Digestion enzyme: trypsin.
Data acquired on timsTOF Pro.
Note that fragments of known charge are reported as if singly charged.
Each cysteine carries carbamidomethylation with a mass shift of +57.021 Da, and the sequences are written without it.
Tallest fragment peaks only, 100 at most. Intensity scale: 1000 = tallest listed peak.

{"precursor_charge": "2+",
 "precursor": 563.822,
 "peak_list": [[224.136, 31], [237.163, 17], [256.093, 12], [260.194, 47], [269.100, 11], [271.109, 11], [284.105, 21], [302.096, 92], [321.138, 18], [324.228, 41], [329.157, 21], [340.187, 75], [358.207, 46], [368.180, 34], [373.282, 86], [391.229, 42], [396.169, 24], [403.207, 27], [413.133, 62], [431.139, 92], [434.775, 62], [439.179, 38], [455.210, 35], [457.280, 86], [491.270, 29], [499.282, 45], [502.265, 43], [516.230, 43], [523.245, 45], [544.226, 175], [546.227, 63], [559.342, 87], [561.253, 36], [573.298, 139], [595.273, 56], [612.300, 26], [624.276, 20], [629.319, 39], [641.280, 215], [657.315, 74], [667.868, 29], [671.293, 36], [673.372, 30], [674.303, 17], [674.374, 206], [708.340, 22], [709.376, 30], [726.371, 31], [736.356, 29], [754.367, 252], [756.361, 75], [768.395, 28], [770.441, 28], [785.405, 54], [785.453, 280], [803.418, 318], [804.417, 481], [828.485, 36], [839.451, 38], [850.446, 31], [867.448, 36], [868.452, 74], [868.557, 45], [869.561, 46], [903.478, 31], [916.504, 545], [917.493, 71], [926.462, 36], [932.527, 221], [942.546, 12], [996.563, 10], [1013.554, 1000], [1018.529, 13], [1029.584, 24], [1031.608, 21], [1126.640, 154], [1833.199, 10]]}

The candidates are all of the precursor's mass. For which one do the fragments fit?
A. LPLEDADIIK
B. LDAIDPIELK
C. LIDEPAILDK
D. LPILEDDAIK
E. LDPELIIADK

Answer: A, LPLEDADIIK. b and y ions with a match: 10 for A, 3 for B, 3 for C, 6 for D and 3 for E.

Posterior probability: 0.99
Peak annotations: [(260.194, "y(2)"), (302.096, "DAD internal"), (324.228, "b(3)"), (340.187, "PLE internal"), (373.282, "y(3)"), (431.139, "EDAD internal"), (559.342, "y(5)"), (641.280, "PLEDAD internal"), (674.374, "y(6)"), (726.371, "a(7)"), (736.356, "b(7)-18"), (754.367, "b(7)"), (785.405, "y(7)-18"), (803.418, "y(7)"), (839.451, "a(8)"), (867.448, "b(8)"), (916.504, "y(8)"), (1013.554, "y(9)"), (1126.640, "precursor")]